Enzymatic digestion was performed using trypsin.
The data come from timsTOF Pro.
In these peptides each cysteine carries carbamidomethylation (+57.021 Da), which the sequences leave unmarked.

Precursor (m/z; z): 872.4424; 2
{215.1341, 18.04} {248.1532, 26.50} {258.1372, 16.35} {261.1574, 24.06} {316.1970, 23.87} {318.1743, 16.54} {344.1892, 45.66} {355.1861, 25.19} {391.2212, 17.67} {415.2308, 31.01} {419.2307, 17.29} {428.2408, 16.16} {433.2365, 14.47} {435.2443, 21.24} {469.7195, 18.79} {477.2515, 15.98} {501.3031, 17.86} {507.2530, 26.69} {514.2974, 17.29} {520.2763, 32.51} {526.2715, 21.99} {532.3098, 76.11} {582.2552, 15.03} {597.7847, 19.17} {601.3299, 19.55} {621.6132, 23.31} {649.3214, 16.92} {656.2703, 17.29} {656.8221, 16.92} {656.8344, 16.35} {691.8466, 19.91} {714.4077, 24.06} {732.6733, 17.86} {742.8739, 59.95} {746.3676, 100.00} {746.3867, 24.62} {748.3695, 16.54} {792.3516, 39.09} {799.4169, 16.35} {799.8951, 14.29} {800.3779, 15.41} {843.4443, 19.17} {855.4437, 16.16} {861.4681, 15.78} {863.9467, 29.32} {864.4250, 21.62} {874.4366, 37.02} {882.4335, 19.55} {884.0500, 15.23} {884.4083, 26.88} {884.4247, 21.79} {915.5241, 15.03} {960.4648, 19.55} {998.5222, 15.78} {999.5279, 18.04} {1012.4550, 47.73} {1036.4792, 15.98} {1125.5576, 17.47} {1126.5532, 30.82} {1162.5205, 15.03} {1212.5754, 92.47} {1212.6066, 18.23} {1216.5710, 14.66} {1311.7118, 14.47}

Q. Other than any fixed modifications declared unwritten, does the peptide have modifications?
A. No, none.

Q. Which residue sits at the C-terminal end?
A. Lysine (K)

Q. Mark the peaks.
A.
  261.1574 b2
  344.1892 b3-H2O
  415.2308 b4-H2O
  433.2365 b4
  514.2974 b5-H2O
  520.2763 y4
  532.3098 b5
  597.7847 y10-H2O^2+
  601.3299 b6-H2O
  649.3214 y5
  691.8466 y12^2+
  714.4077 b7-H2O
  746.3676 y6
  843.4443 b8-H2O
  861.4681 b8
  863.9467 prec-NH3^2+
  998.5222 b9
  999.5279 b9 13C
  1012.4550 y8
  1125.5576 y9
  1212.6066 y10

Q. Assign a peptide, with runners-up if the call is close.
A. FLTAVSLEHPEMLEK (prob. 99%)

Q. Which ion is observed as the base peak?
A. mz=746.3676; ion=y6; description=the last 6 residues (PEMLEK), charge 1+

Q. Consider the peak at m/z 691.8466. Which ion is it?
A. m/z 691.8466 represents y12^2+, namely the last 12 residues (AVSLEHPEMLEK), charge 2+.